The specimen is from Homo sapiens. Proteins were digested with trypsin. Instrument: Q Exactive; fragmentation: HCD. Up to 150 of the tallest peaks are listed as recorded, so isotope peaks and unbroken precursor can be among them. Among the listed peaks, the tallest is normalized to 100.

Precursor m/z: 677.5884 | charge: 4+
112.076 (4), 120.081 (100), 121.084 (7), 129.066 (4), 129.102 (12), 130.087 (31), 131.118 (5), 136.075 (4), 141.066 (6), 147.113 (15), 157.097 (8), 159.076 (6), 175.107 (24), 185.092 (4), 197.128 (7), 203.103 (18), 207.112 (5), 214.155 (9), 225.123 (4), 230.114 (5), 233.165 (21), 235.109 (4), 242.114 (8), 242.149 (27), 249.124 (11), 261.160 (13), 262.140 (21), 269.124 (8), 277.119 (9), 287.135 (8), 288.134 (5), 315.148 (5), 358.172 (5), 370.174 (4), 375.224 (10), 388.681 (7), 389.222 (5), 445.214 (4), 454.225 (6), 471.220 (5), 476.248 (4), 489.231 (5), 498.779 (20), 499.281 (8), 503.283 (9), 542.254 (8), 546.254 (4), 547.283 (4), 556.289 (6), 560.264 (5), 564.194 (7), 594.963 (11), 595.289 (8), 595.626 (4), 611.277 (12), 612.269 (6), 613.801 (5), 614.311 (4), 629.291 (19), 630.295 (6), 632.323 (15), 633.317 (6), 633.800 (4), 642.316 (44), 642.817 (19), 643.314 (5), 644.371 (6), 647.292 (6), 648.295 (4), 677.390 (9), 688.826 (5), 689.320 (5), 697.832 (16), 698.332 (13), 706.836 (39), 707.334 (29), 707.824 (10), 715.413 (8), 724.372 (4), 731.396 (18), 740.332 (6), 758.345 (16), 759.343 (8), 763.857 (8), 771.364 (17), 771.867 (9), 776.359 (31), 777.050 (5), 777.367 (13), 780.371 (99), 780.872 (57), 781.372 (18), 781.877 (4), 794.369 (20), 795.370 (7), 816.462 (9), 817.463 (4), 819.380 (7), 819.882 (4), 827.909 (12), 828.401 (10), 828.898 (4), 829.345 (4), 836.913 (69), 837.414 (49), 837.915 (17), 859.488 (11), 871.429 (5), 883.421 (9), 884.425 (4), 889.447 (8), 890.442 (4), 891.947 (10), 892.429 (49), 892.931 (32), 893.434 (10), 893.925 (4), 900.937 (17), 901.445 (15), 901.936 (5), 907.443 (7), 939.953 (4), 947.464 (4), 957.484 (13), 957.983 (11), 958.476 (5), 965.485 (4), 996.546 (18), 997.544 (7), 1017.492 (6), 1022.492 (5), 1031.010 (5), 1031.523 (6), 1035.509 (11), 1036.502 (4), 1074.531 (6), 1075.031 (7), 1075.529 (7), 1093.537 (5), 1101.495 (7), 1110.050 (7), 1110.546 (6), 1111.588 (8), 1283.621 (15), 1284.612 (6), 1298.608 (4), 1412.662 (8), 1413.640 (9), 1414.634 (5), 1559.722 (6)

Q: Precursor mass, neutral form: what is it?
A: 2706.324 Da = 4 × (m/z − 1.00728).

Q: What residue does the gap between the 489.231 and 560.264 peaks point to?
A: The gap comes to 71.033. The residue that fits is alanine (A), residue mass 71.037.

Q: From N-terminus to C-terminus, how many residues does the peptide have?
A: A total of 24 residues.

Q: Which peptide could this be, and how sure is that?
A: TTGTQASFLQLFEGDDHKVEQLDK
Conf.: 0.99

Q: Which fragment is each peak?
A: 120.081 immonium F; 121.084 immonium F+i; 129.102 y1-H2O; 130.087 y1-NH3; 141.066 TG-H2O internal; 147.113 y1; 159.076 TG internal; 175.107 a2; 185.092 b2-H2O; 203.103 b2; 207.112 SF-CO internal; 214.155 LQ-CO internal; 230.114 TQ internal; 233.165 FL-CO internal; 235.109 SF internal; 242.114 b3-H2O; 242.149 LQ internal; 249.124 FE-CO internal; 261.160 FL internal; 262.140 y2; 269.124 GTQ-H2O internal; 277.119 FE internal; 287.135 GTQ internal; 358.172 GTQA internal; 375.224 y3; 471.220 b5-H2O; 476.248 SFLQ internal; 489.231 b5; 498.779 y8(2+); 499.281 y8(2+)+i; 503.283 y4; 542.254 b6-H2O; 547.283 y9-H2O(2+); 556.289 y9(2+); 560.264 b6; 613.801 y10(2+); 614.311 y5-H2O; 629.291 b7-H2O; 630.295 b7-H2O+i; 632.323 y5; 633.317 y11-H2O(2+); 633.800 y11-NH3(2+); 642.316 y11(2+); 642.817 y11(2+)+i; 643.314 y11(2+)+2i; 647.292 b7; 648.295 b7+i; 697.832 y12-H2O(2+); 698.332 y12-H2O(2+)+i; 706.836 y12(2+); 707.334 y12(2+)+i; 731.396 y6; 771.364 y13-H2O(2+); 771.867 y13-H2O(2+)+i; 776.359 b8-H2O; 777.367 b8-H2O+i; 780.371 y13(2+); 780.872 y13(2+)+i; 781.372 y13(2+)+2i; 781.877 y13(2+)+3i; 794.369 b8; 795.370 b8+i; 827.909 y14-H2O(2+); 836.913 y14(2+); 837.414 y14(2+)+i; 837.915 y14(2+)+2i; 859.488 y7; 889.447 b9-H2O; 891.947 y15-H2O(2+); 892.429 y15-NH3(2+); 892.931 y15-NH3(2+)+i; 893.434 y15-NH3(2+)+2i; 900.937 y15(2+); 901.445 y15(2+)+i; 907.443 b9; 957.484 y16(2+); 957.983 y16(2+)+i; 996.546 y8; 997.544 y8+i; 1017.492 b10-H2O; 1022.492 y17-NH3(2+); 1031.010 y17(2+); 1035.509 b10; 1074.531 y18(2+); 1075.031 y18(2+)+i; 1075.529 y18(2+)+2i; 1110.050 y19(2+); 1110.546 y19(2+)+i; 1283.621 y11; 1412.662 y12; 1559.722 y13

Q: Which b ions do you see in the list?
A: b2, b5, b6, b7, b8, b9 and b10.

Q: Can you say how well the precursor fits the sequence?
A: Theoretical m/z 677.5857; mass error +4.0 ppm.